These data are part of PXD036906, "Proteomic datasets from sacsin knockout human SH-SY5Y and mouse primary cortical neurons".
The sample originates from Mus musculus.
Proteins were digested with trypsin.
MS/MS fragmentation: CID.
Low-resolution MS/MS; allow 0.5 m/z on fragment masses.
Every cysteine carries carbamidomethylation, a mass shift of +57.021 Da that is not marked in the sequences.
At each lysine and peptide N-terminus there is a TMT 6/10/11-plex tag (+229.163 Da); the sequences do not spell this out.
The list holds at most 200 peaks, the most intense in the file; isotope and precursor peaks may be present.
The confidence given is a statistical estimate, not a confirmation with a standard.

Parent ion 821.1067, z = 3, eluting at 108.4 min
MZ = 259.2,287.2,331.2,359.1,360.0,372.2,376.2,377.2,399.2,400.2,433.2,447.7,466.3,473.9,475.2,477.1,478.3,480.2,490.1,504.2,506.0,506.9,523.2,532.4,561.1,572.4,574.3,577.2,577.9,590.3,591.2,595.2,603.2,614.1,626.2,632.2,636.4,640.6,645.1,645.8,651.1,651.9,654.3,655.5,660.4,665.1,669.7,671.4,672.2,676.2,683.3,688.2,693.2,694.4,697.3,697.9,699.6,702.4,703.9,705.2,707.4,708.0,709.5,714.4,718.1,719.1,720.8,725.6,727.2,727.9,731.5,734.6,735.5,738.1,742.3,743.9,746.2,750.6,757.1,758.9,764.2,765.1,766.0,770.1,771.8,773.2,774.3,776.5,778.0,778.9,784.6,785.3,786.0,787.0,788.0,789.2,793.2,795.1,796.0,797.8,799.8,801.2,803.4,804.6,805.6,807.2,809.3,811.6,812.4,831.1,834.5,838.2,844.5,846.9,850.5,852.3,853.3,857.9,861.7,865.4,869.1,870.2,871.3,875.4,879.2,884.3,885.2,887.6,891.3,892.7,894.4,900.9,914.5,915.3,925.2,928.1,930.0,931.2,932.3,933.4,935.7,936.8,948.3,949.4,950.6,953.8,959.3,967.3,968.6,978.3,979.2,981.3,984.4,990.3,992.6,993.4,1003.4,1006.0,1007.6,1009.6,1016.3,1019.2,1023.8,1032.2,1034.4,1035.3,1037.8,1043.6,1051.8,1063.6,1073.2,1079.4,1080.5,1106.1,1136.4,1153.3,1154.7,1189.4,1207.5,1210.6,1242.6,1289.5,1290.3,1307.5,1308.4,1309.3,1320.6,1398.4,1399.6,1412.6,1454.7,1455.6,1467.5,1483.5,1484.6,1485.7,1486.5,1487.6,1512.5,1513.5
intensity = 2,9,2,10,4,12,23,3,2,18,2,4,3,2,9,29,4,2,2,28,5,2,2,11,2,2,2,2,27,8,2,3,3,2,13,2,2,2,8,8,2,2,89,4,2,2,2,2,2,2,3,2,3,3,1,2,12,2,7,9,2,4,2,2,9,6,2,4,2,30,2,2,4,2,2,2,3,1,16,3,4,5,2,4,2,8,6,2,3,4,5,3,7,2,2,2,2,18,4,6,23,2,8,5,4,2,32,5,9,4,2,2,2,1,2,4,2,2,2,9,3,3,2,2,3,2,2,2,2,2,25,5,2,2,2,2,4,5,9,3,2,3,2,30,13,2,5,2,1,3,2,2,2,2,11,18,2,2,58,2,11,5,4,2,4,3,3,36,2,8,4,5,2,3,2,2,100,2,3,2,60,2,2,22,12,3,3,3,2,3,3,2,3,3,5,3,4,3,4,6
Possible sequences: {"TFSEAEIFPFNPFDLTK": 0.99}
Modifications: only the fixed ones
Molecular formula: C112[13C]8H175N21[15N]2O32
Monoisotopic mass: 2460.2983 Da
Mass error: +0.0 ppm
Explained intensity: 49%
Cleavages seen: 11 of 16
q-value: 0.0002
Precursor neutral mass: 2460.298 Da
Specificity: one end was not made by the enzyme
Order taken from the database: T1-F2, S3-E6, P12-F13
Fragment annotation:
359.1 y1-NH3
376.2 y1
377.2 y1 iso1
475.2 y6 2+
477.1 y2
504.2 b7 2+
532.4 y7 2+
577.9 b8 2+
590.3 y3
591.2 y3 iso1
626.2 b9 2+
654.3 y9 2+
699.6 b10 2+
705.2 y4
727.9 y10 2+
757.1 b11 2+
894.4 b6
932.3 y6-NH3
933.4 y6-NH3 iso1
949.4 y6 or y14 2+
992.6 y15 2+
993.4 b15 2+
1007.6 b7
1043.6 b16 2+
1063.6 y7
1154.7 b8
1210.6 y8
1307.5 y9
1308.4 y9 iso1
1454.7 y10
1455.6 y10 iso1